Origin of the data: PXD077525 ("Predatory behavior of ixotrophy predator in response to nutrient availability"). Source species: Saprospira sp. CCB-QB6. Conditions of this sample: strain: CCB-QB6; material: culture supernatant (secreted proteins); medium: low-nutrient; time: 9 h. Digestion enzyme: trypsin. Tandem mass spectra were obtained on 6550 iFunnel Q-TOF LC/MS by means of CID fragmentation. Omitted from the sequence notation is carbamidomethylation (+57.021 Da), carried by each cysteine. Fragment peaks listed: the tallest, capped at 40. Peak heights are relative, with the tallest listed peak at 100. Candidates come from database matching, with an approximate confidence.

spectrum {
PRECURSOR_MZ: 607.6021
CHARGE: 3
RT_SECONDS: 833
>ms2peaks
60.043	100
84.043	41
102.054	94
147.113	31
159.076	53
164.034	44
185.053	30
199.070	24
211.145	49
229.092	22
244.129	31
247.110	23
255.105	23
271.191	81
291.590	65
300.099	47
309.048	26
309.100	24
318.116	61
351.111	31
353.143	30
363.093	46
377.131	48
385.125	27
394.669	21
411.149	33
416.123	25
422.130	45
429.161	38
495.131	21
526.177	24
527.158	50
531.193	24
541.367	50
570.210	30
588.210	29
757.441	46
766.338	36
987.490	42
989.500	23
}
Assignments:
y1	147.113
y5	541.367
y5++	271.191
y7	757.441
y9	987.490
b4-H2O	416.123
a1	102.054
a2	159.076
internal DSQ(+0.98)P	429.161
immonium S	60.043
immonium E-H2O	84.043
ID: EGSCNNTADDSQ(+0.98)PILAK (confidence 0.75); or anything else (confidence 0.25)
Measured neutral mass: 1819.784 Da